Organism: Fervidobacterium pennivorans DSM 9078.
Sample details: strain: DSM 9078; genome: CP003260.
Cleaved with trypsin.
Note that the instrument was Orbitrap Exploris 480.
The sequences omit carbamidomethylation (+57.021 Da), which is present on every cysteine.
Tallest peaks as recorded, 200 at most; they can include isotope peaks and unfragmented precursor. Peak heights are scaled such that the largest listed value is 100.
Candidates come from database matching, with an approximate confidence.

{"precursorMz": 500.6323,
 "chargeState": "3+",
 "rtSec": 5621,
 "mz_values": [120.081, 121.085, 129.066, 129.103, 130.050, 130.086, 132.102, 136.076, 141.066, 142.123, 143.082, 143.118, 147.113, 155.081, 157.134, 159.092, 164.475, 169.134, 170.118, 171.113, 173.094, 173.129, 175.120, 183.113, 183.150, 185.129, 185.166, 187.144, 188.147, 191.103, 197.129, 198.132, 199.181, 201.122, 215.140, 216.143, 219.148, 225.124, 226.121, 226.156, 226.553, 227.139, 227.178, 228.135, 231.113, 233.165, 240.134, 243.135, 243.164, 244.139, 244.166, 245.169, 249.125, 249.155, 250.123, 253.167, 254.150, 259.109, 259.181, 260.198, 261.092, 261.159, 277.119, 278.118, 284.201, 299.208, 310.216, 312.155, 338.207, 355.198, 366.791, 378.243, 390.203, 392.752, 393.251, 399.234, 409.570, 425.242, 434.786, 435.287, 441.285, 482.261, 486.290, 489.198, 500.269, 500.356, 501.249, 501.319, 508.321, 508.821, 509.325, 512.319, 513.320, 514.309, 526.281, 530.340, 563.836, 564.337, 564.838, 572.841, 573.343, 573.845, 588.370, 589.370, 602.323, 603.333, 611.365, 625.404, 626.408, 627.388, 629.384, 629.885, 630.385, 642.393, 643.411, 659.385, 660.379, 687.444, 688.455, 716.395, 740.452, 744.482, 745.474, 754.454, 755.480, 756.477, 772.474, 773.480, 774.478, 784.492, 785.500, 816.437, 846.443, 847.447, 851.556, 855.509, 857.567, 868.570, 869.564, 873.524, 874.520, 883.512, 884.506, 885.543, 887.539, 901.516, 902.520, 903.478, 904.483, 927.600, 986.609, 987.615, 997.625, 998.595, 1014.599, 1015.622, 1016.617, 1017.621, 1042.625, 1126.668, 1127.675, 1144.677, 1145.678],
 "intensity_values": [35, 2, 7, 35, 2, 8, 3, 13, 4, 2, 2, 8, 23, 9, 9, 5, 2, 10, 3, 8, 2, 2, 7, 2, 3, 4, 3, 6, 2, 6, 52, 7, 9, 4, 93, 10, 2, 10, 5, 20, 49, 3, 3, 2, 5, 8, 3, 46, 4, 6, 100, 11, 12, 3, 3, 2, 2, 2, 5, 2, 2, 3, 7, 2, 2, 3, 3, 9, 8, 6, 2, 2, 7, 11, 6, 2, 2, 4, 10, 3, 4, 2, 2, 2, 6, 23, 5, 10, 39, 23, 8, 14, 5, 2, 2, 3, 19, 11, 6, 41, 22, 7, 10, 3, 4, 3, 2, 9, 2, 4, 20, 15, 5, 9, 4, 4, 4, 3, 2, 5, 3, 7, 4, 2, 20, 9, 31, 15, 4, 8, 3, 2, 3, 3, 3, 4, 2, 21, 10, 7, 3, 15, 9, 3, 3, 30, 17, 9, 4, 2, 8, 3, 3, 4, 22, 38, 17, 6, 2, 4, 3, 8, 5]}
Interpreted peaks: 147.113 y1 +K, 244.166 y2 +P, 486.290 y4 +IE, 642.393 y5 +R, 755.480 y6 +I, 378.243 y6 2+, 868.570 y7 +L, 434.786 y7 2+, 1015.622 y8 +F, 508.321 y8 2+, 1144.677 y9 +E, 572.841 y9 2+, 629.384 y10 2+ +L, 243.135 b2 +EL, 1014.599 b8, 129.103 y1-H2O, 130.086 y1-NH3, 226.156 y2-H2O, 227.139 y2-NH3, 355.198 y3-H2O, 997.625 y8-H2O, 1126.668 y9-H2O, 563.836 y9-H2O 2+, 225.124 b2-H2O, 338.207 b3-H2O, 215.140 a2, 986.609 a8, 199.181 internal LL-CO, 227.178 internal LL, 233.165 internal FL-CO, 249.125 internal EF-CO, 259.109 internal EF-H2O, 261.159 internal FL, 277.119 internal EF, 390.203 internal LEF, 399.234 internal RIE, 512.319 internal IRIE, 120.081 Imm-F, 121.085 Imm-F iso1, 216.143 a2 iso1, 244.139 b2 iso1, 245.169 y2 iso1, 435.287 y7 2+ iso1, 508.821 y8 2+ iso1, 509.325 y8 2+ iso2, 513.320 internal IRIE iso1, 564.337 y9-H2O 2+ iso1, 564.838 y9-H2O 2+ iso2, 573.343 y9 2+ iso1, 573.845 y9 2+ iso2, 629.885 y10 2+ iso1, 630.385 y10 2+ iso2, 756.477 y6 iso1, 987.615 a8 iso1, 1016.617 y8 iso1, 1017.621 y8 iso2, 1127.675 y9-H2O iso1, 1145.678 y9 iso1
Top candidate: ELLEFLIRIEPK, probability 0.50; or ELLEFLLRIEPK, probability 0.50
The I/L forms fit the peaks equally well.
Measured neutral mass: 1498.875 Da